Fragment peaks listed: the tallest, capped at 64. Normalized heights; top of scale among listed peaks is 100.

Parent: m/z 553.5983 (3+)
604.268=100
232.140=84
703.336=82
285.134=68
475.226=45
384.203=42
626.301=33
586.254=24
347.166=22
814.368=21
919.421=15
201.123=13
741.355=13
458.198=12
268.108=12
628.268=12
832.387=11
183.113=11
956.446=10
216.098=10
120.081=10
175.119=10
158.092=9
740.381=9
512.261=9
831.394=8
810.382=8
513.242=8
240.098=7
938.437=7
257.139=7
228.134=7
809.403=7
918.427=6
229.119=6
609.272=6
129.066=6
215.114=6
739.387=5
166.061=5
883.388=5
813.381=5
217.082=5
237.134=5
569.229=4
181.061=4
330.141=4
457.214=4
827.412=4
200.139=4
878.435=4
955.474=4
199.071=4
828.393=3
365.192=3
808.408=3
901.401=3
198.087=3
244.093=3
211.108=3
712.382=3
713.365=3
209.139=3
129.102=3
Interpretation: FHVQ[+0.9840]N[+0.9840]LSQVEQDGR
Assignment confidence: 98%
Modified residues: deamidation on Q4 and deamidation on N5
Elemental formula: C70H107N21O26
Error: +2.1 ppm
Matched intensity: 80%
Cleavages seen: 12 of 13
Neutral mass: 1657.773 Da
Assignments:
604.268=100 y5
232.140=84 y2
703.336=82 y6
285.134=68 b2
475.226=45 y4
384.203=42 b3
626.301=33 ?
586.254=24 y5-H2O
347.166=22 y3
814.368=21 y7-NH3
919.421=15 ?
201.123=13 LS internal
741.355=13 b6
458.198=12 y4-NH3
268.108=12 ?
628.268=12 b5
832.387=11 ?
183.113=11 LS-H2O internal
956.446=10 b8
216.098=10 SQ internal
120.081=10 imm F
175.119=10 y1
158.092=9 y1-NH3
740.381=9 ?
512.261=9 ?
831.394=8 y7
810.382=8 b7-H2O
513.242=8 b4
240.098=7 ?
938.437=7 b8-H2O
257.139=7 a2
228.134=7 QV internal
809.403=7 ?
918.427=6 y8
229.119=6 VQ[+0.9840] internal
609.272=6 ?
129.066=6 ?
215.114=6 y2-NH3
739.387=5 ?
166.061=5 ?
883.388=5 ?
813.381=5 y7-H2O
217.082=5 ?
237.134=5 HV internal
569.229=4 ?
181.061=4 ?
330.141=4 y3-NH3
457.214=4 y4-H2O
827.412=4 ?
200.139=4 QV-CO internal
878.435=4 ?
955.474=4 ?
199.071=4 ?
828.393=3 b7
365.192=3 ?
808.408=3 ?
901.401=3 y8-NH3
198.087=3 SQ-H2O internal
244.093=3 QD internal
211.108=3 ?
712.382=3 ?
713.365=3 a6
209.139=3 HV-CO internal
129.102=3 ?

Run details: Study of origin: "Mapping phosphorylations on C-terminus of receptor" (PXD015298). Sample details: organism: Spodoptera frugiperda; extract: in-gel tryptic digest. The protease here was trypsin. The measurements were made on Q Exactive HF. The software merged each recognised isotope cluster into one peak at charge 1.